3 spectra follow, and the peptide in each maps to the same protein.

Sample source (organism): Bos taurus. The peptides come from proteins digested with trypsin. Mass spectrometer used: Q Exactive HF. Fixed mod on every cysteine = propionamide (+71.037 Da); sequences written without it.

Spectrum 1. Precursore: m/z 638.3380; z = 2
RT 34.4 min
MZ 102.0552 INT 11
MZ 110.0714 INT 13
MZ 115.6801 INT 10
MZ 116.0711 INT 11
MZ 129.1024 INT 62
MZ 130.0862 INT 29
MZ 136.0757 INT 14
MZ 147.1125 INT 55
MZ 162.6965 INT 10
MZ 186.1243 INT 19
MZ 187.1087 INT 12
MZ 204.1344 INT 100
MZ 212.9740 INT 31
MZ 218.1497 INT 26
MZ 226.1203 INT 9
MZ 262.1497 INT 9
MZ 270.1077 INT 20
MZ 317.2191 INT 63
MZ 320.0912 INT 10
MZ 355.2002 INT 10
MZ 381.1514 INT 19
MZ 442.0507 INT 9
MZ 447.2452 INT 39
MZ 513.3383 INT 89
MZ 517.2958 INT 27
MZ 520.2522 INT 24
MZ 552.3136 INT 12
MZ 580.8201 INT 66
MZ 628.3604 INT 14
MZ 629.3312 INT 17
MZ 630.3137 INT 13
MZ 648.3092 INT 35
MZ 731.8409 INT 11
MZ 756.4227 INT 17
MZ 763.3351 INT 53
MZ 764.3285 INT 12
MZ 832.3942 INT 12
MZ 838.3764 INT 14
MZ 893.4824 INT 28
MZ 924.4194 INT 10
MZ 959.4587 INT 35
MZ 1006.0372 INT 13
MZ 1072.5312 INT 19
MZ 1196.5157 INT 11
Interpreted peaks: y1 147.1125, y2 204.1344, y3 317.2191, y5 513.3383, y6 628.3604, y7 756.4227, y8 893.4824, y8^2 447.2452, y10^2 552.3136, y11^2 580.8201, b3 270.1077, b5 520.2522, b6 648.3092, b7 763.3351, b9 959.4587, b10 1072.5312, y1-H2O 129.1024, y1-NH3 130.0862, y2-H2O 186.1243, y2-NH3 187.1087, precursor-H2O^2 629.3312, int. HQD 381.1514, imm(H) 110.0714
Putative IDs:
* DGPLHQDPVLGK | 99%

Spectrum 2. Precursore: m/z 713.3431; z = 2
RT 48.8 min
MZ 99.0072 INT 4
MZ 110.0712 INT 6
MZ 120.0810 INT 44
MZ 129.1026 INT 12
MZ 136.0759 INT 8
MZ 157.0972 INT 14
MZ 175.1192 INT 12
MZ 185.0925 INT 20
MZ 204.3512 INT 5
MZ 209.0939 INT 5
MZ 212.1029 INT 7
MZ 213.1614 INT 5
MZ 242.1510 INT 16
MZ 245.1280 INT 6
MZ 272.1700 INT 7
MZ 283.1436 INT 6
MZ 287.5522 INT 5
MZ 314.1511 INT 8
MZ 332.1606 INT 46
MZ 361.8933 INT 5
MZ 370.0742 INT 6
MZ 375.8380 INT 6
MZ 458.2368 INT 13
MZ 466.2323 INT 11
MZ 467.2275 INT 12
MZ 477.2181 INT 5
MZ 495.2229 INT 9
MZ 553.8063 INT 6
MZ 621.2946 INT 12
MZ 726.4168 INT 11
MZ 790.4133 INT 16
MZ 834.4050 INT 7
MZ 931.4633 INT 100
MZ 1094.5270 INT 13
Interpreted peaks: y1 175.1192, y4 458.2368, y5 621.2946, y7 834.4050, y8 931.4633, y8^2 466.2323, y9 1094.5270, b2 185.0925, b3 332.1606, b4 495.2229, b3-H2O 314.1511, b4-H2O 477.2181, a2 157.0972, a4 467.2275, int. PN 212.1029, int. PF 245.1280, imm(F) 120.0810, imm(Y) 136.0759
Putative IDs:
* SPFYPNVYPGER | 99%

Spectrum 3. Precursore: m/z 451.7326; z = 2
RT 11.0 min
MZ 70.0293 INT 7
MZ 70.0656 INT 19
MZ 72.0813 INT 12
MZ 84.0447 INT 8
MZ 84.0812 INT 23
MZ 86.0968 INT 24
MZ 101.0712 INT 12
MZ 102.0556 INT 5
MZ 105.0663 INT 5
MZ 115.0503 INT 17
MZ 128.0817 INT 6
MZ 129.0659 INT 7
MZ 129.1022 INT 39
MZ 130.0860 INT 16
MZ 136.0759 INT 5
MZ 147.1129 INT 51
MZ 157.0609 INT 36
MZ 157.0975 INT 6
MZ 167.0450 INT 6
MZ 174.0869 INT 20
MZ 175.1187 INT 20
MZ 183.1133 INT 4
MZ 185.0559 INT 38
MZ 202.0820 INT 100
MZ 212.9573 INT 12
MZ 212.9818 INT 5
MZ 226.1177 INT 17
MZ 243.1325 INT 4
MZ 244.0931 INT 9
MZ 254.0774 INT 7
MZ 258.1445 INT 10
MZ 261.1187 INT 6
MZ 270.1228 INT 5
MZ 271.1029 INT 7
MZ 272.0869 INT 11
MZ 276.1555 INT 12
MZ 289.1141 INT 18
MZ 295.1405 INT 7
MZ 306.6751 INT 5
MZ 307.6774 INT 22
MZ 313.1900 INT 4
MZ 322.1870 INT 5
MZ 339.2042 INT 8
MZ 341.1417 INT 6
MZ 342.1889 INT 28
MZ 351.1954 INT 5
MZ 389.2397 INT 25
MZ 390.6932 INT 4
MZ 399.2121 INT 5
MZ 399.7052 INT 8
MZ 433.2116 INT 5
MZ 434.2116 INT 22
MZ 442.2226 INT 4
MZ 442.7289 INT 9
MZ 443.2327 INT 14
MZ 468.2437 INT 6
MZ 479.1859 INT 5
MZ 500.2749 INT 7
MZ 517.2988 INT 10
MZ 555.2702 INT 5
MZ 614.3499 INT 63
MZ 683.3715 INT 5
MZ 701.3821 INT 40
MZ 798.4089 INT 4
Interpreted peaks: y1 147.1129, y2 276.1555, y3 389.2397, y4 517.2988, y5 614.3499, y5^2 307.6774, y6 701.3821, y6^2 351.1954, b2 202.0820, b3 289.1141, y1-H2O 129.1022, y1-NH3 130.0860, y2-H2O 258.1445, y4-NH3 500.2749, y6-H2O 683.3715, y6-H2O^2 342.1889, y7-H2O^2 399.2121, y7-NH3^2 399.7052, b2-NH3 185.0559, b3-H2O 271.1029, b3-NH3 272.0869, a2 174.0869, a3 261.1187, precursor-H2O^2 442.7289, int. PQ 226.1177, int. LE 243.1325, int. PQL 339.2042, int. PQLE 468.2437, imm(P) 70.0656, imm(E-H2O) 84.0447, imm(K-NH3) 84.0812, imm(L/I) 86.0968, imm(Q) 101.0712, imm(E) 102.0556
Putative IDs:
* SNSPQLEK | 99%

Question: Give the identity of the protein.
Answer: Cubilin (CUBN, F1MKV7).